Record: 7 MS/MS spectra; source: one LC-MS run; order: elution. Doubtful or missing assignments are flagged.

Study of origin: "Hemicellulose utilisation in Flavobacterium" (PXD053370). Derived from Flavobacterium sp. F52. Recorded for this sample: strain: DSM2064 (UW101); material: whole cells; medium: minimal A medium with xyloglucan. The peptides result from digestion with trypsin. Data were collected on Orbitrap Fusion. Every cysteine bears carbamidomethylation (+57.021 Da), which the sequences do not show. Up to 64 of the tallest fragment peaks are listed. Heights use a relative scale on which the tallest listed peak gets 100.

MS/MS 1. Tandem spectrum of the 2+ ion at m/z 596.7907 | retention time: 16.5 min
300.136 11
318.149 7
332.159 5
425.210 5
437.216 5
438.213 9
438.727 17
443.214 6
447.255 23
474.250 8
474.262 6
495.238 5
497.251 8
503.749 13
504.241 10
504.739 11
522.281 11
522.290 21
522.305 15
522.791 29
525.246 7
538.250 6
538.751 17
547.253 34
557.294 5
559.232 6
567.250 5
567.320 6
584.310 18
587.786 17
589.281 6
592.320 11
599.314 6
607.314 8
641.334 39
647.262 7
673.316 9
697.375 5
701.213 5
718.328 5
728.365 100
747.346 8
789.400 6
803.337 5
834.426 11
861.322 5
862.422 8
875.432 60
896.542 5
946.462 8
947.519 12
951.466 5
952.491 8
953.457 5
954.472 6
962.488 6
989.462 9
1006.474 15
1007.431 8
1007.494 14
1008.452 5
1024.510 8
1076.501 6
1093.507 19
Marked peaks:
  447.255 y5
  584.310 y6
  641.334 y7
  728.365 y8
  875.432 y9
  438.213 y9(2+)
  1006.474 y10
  503.749 y10(2+)
  1093.507 y11
  547.253 y11(2+)
  318.149 b3
  989.462 b10
  495.238 b10(2+)
  1076.501 y11-NH3
  538.250 y11-H2O(2+)
  538.751 y11-NH3(2+)
  300.136 b3-H2O
  587.786 parent-H2O(2+)
Ranking:
1. VSMFSGHSGVGK, 99%
Theoretical neutral mass: 1191.5706 Da | Bond coverage: 8 of 11 | Order taken from the database: S8-V10, G11-K12

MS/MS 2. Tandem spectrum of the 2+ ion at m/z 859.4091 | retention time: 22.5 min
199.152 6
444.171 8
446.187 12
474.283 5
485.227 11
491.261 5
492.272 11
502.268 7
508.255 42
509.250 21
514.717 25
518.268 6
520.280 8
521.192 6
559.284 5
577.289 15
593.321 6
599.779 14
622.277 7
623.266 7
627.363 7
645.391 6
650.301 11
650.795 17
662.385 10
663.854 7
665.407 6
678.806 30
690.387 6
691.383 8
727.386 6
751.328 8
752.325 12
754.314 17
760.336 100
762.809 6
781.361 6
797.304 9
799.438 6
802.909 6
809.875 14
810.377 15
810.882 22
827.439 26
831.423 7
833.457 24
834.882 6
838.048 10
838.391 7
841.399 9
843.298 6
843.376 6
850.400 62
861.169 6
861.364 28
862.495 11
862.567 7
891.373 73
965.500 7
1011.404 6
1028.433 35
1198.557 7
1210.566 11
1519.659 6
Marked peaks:
  508.255 y4
  754.314 y6
  891.373 y7
  446.187 y7(2+)
  1028.433 y8
  514.717 y8(2+)
  1198.557 y10
  599.779 y10(2+)
  650.301 y11(2+)
  678.806 y12(2+)
  1519.659 y13
  760.336 y13(2+)
  809.875 y14(2+)
  520.280 b5
  577.289 b6
  690.387 b7
  827.439 b8
  1210.566 b11
  1011.404 y8-NH3
  751.328 y13-H2O(2+)
  502.268 b5-H2O
  559.284 b6-H2O
  662.385 a7
  850.400 parent-H2O(2+)
  521.192 int. HHMD
  810.377 y14(2+) isotope
  810.882 y14(2+) 2nd isotope
Ranking:
1. VVYGTGIHHMDFEGR, 99%
Theoretical neutral mass: 1716.8042 Da | Bond coverage: 10 of 14 | Order taken from the database: M10-D11, F12-R15

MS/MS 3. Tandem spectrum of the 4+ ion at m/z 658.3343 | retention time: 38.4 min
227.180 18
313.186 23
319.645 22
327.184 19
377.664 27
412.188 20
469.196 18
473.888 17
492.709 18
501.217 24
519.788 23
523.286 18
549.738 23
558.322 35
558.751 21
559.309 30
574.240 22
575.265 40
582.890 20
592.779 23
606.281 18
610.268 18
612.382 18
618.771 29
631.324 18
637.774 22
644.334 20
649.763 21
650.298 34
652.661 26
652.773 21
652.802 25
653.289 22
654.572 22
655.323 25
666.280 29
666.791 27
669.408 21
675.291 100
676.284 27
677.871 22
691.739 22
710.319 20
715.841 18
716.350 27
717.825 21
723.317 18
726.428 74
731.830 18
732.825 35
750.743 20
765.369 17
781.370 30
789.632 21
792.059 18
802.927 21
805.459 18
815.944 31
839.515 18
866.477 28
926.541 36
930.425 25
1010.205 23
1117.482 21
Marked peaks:
  612.382 y5
  669.408 y6
  726.428 y7
  839.515 y8
  926.541 y9
  501.217 b8(2+)
  675.291 b11(2+)
  731.830 b12(2+)
  519.788 y10-NH3(2+)
  469.196 b4-H2O
  492.709 b8-NH3(2+)
  666.280 b11-H2O(2+)
  666.791 b11-NH3(2+)
  723.317 b12-NH3(2+)
Ranking:
1. KEDNEHFTFSNLIESIGGHSIKK, 90%
Theoretical neutral mass: 2629.3136 Da | Bond coverage: 8 of 22 | Order taken from the database: K1-T8, F9-N11, I13-E14, H19-K23

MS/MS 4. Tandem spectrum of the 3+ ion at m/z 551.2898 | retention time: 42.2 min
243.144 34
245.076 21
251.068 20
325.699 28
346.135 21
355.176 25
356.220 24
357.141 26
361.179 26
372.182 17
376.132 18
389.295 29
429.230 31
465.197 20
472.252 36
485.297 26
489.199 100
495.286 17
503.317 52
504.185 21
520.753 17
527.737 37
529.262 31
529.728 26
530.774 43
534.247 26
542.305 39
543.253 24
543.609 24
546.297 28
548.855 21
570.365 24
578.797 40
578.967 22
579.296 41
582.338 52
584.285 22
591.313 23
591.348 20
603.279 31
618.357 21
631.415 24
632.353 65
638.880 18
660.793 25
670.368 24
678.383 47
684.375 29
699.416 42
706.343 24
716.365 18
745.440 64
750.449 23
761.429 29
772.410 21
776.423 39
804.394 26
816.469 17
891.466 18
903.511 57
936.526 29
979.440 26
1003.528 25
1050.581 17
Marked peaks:
  503.317 y4
  632.353 y5
  745.440 y6
  816.469 y7
  903.511 y8
  1050.581 y9
  582.338 y10(2+)
  638.880 y11(2+)
  489.199 b4
Ranking:
1. MDEILFSAIEDLKK, 99%
Theoretical neutral mass: 1650.8539 Da | Bond coverage: 8 of 13 | Order taken from the database: M1-E3, D11-K14

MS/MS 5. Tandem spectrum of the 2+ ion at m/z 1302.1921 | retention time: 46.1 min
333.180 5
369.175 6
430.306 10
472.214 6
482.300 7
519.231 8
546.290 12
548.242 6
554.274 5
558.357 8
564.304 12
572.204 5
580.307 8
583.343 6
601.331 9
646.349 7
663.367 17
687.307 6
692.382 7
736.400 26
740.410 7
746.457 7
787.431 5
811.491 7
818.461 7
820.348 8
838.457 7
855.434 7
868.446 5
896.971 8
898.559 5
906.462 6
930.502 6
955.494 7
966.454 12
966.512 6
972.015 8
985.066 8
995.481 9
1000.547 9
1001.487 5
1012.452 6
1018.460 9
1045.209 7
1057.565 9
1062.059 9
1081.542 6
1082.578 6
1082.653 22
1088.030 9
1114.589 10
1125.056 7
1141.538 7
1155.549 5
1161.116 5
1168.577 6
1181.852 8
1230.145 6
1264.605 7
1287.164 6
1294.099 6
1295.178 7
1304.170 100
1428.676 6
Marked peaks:
  430.306 y4
  558.357 y5
  898.559 y9
  1082.653 y11
  1057.565 y20(2+)
  736.400 b7
Ranking:
1. GVGIYFVTQNPMDVPSGVLAQLGLK, 65%
2. GVGLYFVTQNPMDVPSGVLAQLGLK, 25%
These differ only by I and L, which have the same mass.

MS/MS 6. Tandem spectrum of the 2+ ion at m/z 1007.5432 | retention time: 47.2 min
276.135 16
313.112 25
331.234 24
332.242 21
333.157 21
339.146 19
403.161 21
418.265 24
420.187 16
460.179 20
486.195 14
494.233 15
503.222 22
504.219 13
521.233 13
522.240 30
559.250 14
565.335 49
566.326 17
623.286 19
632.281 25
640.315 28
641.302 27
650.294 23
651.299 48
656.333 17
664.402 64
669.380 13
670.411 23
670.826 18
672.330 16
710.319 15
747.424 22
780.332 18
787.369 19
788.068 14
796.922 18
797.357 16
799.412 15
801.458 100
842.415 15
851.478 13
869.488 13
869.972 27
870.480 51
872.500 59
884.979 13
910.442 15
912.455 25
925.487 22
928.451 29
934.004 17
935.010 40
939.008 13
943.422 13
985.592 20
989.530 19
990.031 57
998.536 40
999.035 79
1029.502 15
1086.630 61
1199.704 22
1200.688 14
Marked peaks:
  331.234 y3
  418.265 y4
  565.335 y5
  664.402 y6
  801.458 y7
  872.500 y8
  985.592 y9
  1086.630 y10
  1199.704 y11
  747.424 y13(2+)
  869.972 y16(2+)
  934.004 y17(2+)
  276.135 b2
  333.157 b3
  420.187 b4
  521.233 b5
  928.451 b8
  1029.502 b9
  842.415 b15(2+)
  403.161 b4-NH3
  503.222 b5-H2O
  650.294 b6-H2O
  797.357 b7-H2O
  910.442 b8-H2O
  925.487 b17-H2O(2+)
  998.536 parent-H2O(2+)
  999.035 parent-NH3(2+)
  870.480 y16(2+) isotope
Ranking:
1. FQGSTFFLTLAHVFSLAK, 99%
Theoretical neutral mass: 2013.0724 Da | Bond coverage: 14 of 17 | Order taken from the database: L16-K18

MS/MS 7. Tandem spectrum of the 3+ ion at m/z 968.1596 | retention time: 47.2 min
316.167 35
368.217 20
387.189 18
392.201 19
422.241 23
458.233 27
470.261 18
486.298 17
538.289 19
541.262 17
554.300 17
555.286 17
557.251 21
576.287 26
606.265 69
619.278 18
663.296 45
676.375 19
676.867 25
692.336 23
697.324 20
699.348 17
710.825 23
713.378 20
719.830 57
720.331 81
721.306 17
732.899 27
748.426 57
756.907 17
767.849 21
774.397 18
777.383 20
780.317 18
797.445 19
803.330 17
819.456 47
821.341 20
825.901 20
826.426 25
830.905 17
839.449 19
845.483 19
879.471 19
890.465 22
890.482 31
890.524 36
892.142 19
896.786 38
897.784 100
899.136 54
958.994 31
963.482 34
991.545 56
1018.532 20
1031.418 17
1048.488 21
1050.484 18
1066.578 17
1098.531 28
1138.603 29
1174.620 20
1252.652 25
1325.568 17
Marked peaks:
  538.289 y4
  748.426 y6
  819.456 y7
  890.482 y8
  991.545 y9
  1138.603 y10
  1252.652 y12
  676.375 y13(2+)
  732.899 y14(2+)
  821.341 b7
  1048.488 b9
  1325.568 b11
  803.330 b7-H2O
Ranking:
1. NVNNDYTNLYNIIVGGFTAAPLYDIK, 90%
Theoretical neutral mass: 2901.4549 Da | Bond coverage: 12 of 25 | Order taken from the database: N1-T7, N8-L9, Y10-N11, P21-L22, Y23-K26